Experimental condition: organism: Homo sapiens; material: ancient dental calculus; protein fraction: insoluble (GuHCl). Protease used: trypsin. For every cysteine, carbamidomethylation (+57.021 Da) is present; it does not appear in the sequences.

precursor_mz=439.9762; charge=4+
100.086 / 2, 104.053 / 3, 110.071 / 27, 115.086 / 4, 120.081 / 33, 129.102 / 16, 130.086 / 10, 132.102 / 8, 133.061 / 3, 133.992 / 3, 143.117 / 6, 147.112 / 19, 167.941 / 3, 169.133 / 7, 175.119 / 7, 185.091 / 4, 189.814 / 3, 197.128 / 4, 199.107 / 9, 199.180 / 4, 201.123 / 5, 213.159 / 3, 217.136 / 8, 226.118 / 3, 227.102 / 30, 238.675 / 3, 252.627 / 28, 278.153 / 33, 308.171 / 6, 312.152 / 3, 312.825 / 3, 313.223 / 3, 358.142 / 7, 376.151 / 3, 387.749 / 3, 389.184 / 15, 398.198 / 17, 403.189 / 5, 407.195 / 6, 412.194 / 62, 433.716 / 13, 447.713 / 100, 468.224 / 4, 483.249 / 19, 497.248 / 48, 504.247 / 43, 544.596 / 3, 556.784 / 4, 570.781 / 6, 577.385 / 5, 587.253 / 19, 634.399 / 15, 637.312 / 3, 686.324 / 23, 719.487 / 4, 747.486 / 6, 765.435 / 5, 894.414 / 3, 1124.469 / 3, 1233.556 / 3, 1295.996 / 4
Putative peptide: ERWDVHAVFLPEMK 0.99
Formula: C81H121N21O21S | Error: -0.5 ppm | Intensity explained: 73% | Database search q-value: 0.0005 | Order taken from the database: E1-D4
Peak annotations:
m/z 104.053: imm(M)
m/z 110.071: imm(H)
m/z 120.081: imm(F)
m/z 129.102: y1-H2O
m/z 130.086: y1-NH3
m/z 147.112: y1
m/z 199.107: internal-PE-CO
m/z 227.102: internal-PE
m/z 252.627: y4(2+)
m/z 278.153: y2
m/z 308.171: internal-VHA
m/z 358.142: internal-PEM
m/z 389.184: y3-H2O
m/z 403.189: b6-H2O(2+)
m/z 407.195: y3
m/z 412.194: b6(2+)
m/z 447.713: b7(2+)
m/z 497.248: b8(2+)
m/z 504.247: y4
m/z 570.781: b9(2+)
m/z 587.253: b4
m/z 686.324: b5
m/z 894.414: b7